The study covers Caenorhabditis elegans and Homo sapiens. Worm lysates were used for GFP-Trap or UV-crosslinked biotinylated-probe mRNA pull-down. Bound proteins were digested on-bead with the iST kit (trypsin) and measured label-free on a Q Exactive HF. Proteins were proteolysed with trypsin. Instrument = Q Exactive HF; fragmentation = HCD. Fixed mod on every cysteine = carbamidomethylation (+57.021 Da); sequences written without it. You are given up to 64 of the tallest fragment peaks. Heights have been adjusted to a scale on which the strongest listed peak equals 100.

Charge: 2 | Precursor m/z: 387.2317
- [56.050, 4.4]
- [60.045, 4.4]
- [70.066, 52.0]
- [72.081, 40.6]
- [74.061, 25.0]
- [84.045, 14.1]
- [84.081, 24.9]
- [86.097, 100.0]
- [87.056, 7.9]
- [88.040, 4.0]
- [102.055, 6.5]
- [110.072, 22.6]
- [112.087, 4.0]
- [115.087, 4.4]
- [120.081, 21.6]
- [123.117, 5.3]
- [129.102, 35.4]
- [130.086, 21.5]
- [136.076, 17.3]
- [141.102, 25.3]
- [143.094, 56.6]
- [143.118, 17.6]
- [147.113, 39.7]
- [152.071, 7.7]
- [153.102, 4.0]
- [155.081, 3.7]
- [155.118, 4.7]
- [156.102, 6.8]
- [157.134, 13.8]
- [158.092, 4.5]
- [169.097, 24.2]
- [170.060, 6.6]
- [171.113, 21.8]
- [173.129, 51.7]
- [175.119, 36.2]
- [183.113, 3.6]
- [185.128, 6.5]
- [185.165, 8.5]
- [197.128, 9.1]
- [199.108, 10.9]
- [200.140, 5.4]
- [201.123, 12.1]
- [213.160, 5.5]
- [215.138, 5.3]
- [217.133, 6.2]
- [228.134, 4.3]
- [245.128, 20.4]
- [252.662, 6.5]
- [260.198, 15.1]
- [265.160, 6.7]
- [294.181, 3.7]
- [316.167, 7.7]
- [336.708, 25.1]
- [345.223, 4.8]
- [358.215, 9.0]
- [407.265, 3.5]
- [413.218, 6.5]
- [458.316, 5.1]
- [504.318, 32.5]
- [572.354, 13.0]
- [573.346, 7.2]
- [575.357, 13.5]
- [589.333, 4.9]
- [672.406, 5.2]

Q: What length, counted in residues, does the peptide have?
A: Peptide length = 7 residues.

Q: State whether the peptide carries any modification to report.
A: No, nothing to report.

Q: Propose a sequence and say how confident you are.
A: TPAPFIK
Reliability: 99%

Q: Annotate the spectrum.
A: imm P 70.066 | a1 74.061 | imm K-NH3 84.081 | imm L/I 86.097 | imm F 120.081 | y1-H2O 129.102 | y1-NH3 130.086 | y1 147.113 | a2 171.113 | b2 199.108 | y4^2+ 252.662 | y2 260.198 | int. APF 316.167 | y6^2+ 336.708 | int. PFI 358.215 | y3 407.265 | int. PAPF 413.218 | y4 504.318 | y5 575.357 | y6 672.406

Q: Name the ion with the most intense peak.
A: The peak at m/z 86.097 comes from imm L/I, that is, the immonium ion of leucine or isoleucine.

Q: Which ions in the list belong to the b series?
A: b2.